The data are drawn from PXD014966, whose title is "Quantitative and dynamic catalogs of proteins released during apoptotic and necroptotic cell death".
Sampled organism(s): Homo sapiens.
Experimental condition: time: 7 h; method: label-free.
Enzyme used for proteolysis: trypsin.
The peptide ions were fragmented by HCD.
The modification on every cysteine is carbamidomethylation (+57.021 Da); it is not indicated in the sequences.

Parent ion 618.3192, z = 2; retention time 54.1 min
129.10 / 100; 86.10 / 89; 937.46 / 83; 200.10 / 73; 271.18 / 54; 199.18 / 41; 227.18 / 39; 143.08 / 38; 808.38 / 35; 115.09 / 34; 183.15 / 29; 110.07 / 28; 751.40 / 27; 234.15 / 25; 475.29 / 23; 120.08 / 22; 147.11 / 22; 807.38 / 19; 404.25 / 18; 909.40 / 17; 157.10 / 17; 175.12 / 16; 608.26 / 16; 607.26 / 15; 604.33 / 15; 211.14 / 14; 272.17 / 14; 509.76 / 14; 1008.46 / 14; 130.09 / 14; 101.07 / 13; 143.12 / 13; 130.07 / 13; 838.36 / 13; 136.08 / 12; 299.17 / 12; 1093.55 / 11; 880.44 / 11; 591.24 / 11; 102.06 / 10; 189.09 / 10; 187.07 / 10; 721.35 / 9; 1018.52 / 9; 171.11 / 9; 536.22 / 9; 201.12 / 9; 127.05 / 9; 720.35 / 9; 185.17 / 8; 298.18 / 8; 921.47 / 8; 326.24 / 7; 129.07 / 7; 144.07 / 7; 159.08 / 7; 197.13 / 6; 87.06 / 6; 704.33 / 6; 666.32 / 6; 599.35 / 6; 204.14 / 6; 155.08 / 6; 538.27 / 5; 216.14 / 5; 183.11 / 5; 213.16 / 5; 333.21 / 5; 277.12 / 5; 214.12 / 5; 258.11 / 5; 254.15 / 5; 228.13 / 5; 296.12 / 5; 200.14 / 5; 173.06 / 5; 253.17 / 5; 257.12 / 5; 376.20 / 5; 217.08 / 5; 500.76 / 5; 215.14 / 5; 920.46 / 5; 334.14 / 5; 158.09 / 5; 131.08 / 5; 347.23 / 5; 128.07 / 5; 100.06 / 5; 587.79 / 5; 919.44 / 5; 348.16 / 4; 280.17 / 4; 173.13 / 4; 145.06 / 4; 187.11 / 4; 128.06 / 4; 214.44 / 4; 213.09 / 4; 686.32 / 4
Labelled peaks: 147.11 y1 +K, 234.15 y2 +S, 347.23 y3 +I, 404.25 y4 +G, 475.29 y5 +A, 604.33 y6 +E, 751.40 y7 +F, 880.44 y8 +E, 937.46 y9 +G, 1093.55 y11 +GV, 143.08 b2 +AA, 200.10 b3 +G, 299.17 b4 +V, 129.10 y1-H2O, 130.09 y1-NH3, 216.14 y2-H2O, 1018.52 y10-H2O, 509.76 y10-H2O 2+, 538.27 y11-H2O 2+, 115.09 a2, 271.18 a4, 214.12 int(GVG), 228.13 int(AGV), 258.11 int(EAG), 334.14 int(GEF), 348.16 int(FEA), 86.10 L/I immonium, 102.06 E immonium, 120.08 F immonium
Best hit: AAGVGEFEAGISK
Conf.: 99%
PTMs: none
Formula: C54H86N14O19
Calculated mass: 1234.6194 Da
Intensity explained: 52%
Cleavages seen: 11 of 12
Observed mass: 1234.624 Da
Order not fixed by the main ion series: none